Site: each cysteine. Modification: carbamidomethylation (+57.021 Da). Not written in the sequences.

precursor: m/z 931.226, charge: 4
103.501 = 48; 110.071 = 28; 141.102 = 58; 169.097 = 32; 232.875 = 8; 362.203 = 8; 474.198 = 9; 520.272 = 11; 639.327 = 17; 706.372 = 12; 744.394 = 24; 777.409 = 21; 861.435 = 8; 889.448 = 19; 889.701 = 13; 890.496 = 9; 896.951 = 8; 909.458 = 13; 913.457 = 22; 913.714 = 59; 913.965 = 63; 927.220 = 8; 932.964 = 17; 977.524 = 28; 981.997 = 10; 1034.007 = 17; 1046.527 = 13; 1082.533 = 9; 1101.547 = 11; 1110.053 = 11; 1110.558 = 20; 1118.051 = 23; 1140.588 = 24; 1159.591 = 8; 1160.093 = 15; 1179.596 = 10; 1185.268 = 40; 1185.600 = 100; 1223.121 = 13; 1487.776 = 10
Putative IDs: {"APPGCLTPERIPEVHHISQDPLHYSIASVSASQK": "90%"}
Theoretical neutral mass: 3720.8682 Da; Cleavages seen: 11 of 33; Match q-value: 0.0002; Protein match: D-glutamate cyclase, mitochondrial (DGLUCY, Q7Z3D6); Species: Homo sapiens; Neutral mass: 3720.875 Da; Order not fixed by the main ion series: A1-P2, P3-I17, S18-D20, P21-L22, S28-V29, S30-A31, S32-K34
What each peak is: 110.071 imm(H), 141.102 a2, 169.097 b2, 362.203 y3, 520.272 y5, 639.327 y12(2+), 706.372 y7, 744.394 y14(2+), 777.409 y8, 861.435 b23(3+), 890.496 y9, 909.458 y17(2+), 977.524 y10, 1118.051 b20(2+), 1140.588 y11, 1185.268 y32(3+), 1185.600 y32(3+) iso1, 1223.121 b22(2+), 1487.776 y14

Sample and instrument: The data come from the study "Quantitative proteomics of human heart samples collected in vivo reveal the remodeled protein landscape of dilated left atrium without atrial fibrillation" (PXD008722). Sample origin: Homo sapiens. Conditions of this sample: material: right atrium biopsy; clinical group: mitral valve regurgitation; fraction: 5. The sample was digested using trypsin. Fragment spectra were generated by HCD and measured on Q Exactive.